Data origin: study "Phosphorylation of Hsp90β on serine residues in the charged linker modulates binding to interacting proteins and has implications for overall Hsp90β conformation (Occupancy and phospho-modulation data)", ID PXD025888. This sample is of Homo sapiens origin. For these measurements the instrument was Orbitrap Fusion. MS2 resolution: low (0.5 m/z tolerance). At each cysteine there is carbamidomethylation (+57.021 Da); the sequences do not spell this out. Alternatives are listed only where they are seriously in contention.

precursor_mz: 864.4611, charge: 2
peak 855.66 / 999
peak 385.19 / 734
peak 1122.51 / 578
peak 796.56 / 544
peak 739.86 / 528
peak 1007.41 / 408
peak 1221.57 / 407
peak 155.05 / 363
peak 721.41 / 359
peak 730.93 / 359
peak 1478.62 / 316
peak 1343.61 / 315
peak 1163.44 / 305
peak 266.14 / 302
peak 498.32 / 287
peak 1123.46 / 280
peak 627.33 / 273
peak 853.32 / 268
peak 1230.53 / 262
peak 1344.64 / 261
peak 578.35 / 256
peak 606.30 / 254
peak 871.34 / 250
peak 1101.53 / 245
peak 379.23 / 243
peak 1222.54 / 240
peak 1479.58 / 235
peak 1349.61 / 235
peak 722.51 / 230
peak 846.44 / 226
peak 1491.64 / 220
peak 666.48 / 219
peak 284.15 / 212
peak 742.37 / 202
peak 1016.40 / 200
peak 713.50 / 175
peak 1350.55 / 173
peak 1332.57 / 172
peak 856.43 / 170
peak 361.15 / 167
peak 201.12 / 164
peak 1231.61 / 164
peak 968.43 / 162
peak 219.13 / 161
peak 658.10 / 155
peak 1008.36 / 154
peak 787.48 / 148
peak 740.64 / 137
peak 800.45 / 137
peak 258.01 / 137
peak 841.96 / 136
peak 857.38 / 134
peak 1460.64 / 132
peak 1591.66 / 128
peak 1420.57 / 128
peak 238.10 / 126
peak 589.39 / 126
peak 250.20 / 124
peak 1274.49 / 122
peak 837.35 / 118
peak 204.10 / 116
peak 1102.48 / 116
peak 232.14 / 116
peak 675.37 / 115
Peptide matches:
1. K(+8)IEQVDK(+8)EDEITEK(+8) (confidence 99%)
Modifications: a heavy SILAC label on K1, a heavy SILAC label on K7 and a heavy SILAC label on K14
Elemental formula: C54[13C]18H122N12[15N]6O29
Theoretical neutral mass: 1726.9051 Da
Mass error: +1.5 ppm
Share of listed intensity explained: 79%
Cleavages seen: 13 of 13
Source protein: Nucleolar protein 58 (NOP58, Q9Y2X3)
Organism: Homo sapiens
Precursor neutral mass: 1726.908 Da
Interpreted peaks: [(855.66, "prec-H2O^2+"), (385.19, "y3"), (1122.51, "y9"), (796.56, "y13^2+"), (739.86, "y12^2+"), (1007.41, "y8"), (1221.57, "y10"), (155.05, "y1"), (721.41, "b6"), (730.93, "y12-H2O^2+"), (1478.62, "y12"), (1343.61, "b11"), (266.14, "y2-H2O"), (498.32, "y4"), (1123.46, "y9 iso1"), (627.33, "y5"), (853.32, "y7-H2O"), (1230.53, "b10"), (1344.64, "b11 iso1"), (578.35, "a5"), (606.30, "b5"), (871.34, "y7"), (1101.53, "b9"), (379.23, "b3"), (1222.54, "y10 iso1"), (1479.58, "y12 iso1"), (1349.61, "y11"), (666.48, "y11-H2O^2+"), (284.15, "y2"), (742.37, "y6"), (1350.55, "y11 iso1"), (1332.57, "y11-NH3"), (361.15, "b3-H2O"), (1231.61, "b10 iso1"), (968.43, "b8-H2O"), (1008.36, "y8 iso1"), (787.48, "b13^2+ or y13-H2O^2+"), (1460.64, "y12-H2O"), (1591.66, "y13"), (589.39, "b5-NH3"), (250.20, "b2"), (1102.48, "b9 iso1"), (232.14, "b2-H2O"), (675.37, "y11^2+")]